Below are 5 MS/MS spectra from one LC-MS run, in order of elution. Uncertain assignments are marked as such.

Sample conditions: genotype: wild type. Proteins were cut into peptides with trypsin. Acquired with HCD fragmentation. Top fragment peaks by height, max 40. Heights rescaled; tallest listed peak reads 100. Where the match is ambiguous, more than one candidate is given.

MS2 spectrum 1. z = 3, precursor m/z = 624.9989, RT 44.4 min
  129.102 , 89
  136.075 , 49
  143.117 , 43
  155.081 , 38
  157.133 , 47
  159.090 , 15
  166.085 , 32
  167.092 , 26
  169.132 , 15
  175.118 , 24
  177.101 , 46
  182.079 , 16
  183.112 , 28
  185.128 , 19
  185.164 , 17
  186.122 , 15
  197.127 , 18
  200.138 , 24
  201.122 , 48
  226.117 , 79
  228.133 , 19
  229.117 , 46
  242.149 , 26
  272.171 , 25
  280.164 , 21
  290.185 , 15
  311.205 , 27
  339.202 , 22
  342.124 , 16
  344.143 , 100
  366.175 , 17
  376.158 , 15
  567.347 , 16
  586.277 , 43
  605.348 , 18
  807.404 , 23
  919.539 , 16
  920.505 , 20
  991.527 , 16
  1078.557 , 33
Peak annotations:
  605.348 y5
  807.404 y7 +SD
  991.527 y9 +AL
  1078.557 y10 +S
  229.117 b2 +LD
  344.143 b3 +D
  129.102 y1-18
  201.122 a2
  226.117 internal PGA
  242.149 internal GAL
  339.202 internal LPGA
  366.175 internal DLH
Suggested sequence: LDDLPGALSALSDLHAHK
P(correct): 90%

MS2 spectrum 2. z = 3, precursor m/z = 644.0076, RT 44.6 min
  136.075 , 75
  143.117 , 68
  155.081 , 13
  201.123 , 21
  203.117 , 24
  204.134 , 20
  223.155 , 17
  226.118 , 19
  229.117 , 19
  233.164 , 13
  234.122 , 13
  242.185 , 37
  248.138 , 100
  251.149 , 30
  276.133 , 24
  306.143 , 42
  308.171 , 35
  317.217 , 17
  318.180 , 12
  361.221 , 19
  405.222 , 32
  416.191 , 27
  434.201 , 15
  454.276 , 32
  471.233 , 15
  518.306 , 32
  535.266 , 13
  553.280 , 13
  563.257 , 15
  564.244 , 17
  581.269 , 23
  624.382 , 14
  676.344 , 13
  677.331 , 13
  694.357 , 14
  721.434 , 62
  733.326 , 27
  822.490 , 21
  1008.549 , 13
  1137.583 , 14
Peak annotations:
  204.134 y2 +GK
  317.217 y3 +I
  454.276 y4 +H
  624.382 y6 +GI
  721.434 y7 +P
  361.221 y7(2+)
  822.490 y8 +T
  1008.549 y10 +AD
  1137.583 y11 +E
  276.133 b2 +[Carbamidomethyl]-AF
  434.201 b4 +TG
  581.269 b5 +F
  694.357 b6 +I
  416.191 b4-18
  563.257 b5-18
  676.344 b6-18
  248.138 a2
  553.280 a5
  155.081 internal PG
  201.123 internal VE-28
  223.155 internal IH-28
  229.117 internal VE
  251.149 internal IH
  306.143 internal FTG
  308.171 internal GIH
  318.180 internal GFI
  405.222 internal PGIH
  518.306 internal PGIHI
Suggested sequence: [Carbamidomethyl]-AFTGFIVEADTPGIHIGK
P(correct): 70%

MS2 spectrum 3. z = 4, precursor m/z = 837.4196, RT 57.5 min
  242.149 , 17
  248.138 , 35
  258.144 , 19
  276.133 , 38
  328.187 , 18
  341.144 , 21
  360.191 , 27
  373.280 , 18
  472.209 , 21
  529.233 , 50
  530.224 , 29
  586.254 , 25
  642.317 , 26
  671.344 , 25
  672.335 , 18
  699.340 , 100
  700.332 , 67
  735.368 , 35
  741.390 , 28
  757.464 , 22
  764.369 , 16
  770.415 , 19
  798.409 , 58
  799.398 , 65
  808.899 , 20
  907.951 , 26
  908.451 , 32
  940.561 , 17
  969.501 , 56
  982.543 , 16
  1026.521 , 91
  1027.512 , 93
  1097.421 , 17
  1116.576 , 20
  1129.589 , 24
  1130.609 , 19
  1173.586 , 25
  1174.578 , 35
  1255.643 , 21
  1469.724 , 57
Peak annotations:
  373.280 y3 +LIK
  1129.589 y9
  1469.724 y12 +PQD
  735.368 y12(2+)
  808.899 y13(2+) +F
  907.951 y15(2+) +PT
  529.233 b4
  586.254 b5 +G
  699.340 b6 +I
  798.409 b7 +V
  1026.521 b9 +LD
  1173.586 b10 +F
  671.344 a6
  770.415 a7
  328.187 internal VLD
  341.144 internal PQD
  360.191 internal PVY
  908.451 y15(2+) isotope
Suggested sequence: [Carbamidomethyl]-RAEDGIVLDFPVYPTFPQDFHEVEDLIK
P(correct): 35%

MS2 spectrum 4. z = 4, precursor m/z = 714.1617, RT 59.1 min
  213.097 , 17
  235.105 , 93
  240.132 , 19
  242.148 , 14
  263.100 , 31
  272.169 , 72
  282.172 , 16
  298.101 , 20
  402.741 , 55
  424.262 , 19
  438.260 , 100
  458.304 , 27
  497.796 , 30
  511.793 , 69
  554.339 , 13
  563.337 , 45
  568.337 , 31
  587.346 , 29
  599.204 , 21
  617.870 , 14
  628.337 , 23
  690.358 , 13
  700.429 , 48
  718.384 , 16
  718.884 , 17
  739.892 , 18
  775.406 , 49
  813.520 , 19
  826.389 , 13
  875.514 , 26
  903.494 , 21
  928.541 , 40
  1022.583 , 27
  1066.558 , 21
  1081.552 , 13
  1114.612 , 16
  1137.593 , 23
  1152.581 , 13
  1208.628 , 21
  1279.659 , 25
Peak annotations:
  272.169 y2 +PR
  628.337 y6
  775.406 y7 +F
  903.494 y8 +K
  1066.558 y9 +Y
  1137.593 y10 +A
  1208.628 y11 +A
  1279.659 y12 +A
  718.384 y14(2+) +GV
  563.337 b4
  282.172 b4(2+)
  402.741 b7(2+) +IAG
  875.514 b8 +A
  438.260 b8(2+)
  1022.583 b9 +F
  511.793 b9(2+)
  568.337 b10(2+) +I
  617.870 b11(2+) +V
  235.105 internal AY
  242.148 internal IAG
  718.884 y14(2+) isotope
Suggested sequence: [Carbamidomethyl]-LRVHIAGAFIVALGVAAAYKFGVAEPR
P(correct): 55%
Not ruled out: LRVH[Carbamidomethyl]IAGAFIVALGVAAAYKFGVAEPR (15%)
These differ only in where the modification sits.

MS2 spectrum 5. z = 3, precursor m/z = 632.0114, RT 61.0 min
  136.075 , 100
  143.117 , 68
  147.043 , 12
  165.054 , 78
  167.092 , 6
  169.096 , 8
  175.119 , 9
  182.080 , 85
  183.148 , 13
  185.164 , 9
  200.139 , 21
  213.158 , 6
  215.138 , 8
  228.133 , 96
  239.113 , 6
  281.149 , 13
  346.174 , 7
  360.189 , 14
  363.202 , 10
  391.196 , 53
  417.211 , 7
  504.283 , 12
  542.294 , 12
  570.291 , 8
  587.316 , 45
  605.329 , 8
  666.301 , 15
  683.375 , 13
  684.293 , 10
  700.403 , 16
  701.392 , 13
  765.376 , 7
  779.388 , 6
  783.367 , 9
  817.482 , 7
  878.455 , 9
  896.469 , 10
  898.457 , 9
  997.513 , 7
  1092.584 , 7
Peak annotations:
  175.119 y1 +R
  143.117 a1
  136.075 immonium Y
Suggested sequence: [Carbamidomethyl]-LFPLLATAYAFHFLGR
P(correct): 25%